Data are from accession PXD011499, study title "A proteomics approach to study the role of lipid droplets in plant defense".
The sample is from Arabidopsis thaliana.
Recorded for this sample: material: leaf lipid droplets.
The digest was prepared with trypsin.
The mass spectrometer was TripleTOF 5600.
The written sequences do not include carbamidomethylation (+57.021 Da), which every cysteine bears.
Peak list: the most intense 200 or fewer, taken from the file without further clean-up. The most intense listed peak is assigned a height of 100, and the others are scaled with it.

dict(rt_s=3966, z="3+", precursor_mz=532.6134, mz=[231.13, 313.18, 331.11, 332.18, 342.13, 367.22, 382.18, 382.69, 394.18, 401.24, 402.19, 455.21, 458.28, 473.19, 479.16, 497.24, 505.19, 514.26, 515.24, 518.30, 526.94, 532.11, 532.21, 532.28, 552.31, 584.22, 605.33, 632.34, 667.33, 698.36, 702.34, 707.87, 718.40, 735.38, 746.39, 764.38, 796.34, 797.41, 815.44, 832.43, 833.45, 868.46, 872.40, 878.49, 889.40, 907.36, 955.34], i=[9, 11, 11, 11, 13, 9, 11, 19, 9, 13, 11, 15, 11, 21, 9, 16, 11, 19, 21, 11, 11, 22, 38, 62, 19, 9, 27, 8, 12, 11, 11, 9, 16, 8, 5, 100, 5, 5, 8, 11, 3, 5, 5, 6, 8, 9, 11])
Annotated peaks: y4 (552.31) | y5 (667.33) | y6 (764.38) | y6 2+ (382.69) | y11 2+ (698.36) | b5 (605.33) | b6 (718.40) | y12-NH3 2+ (746.39) | b4-H2O (458.28) | b7-NH3 (815.44) | b9-NH3 2+ (514.26) | p-NH3 3+ (526.94) | int(PDE) (342.13) | int(PDEY) (505.19)
Call: SLKFELNPDEYIK - confident
Mods: none | Explained intensity: 40% | Backbone bonds with an ion: 6 of 12 | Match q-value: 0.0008 | Neutral mass: 1594.818 Da | Order not shown by the fragments: S1-L2, K3-E5, E10-K13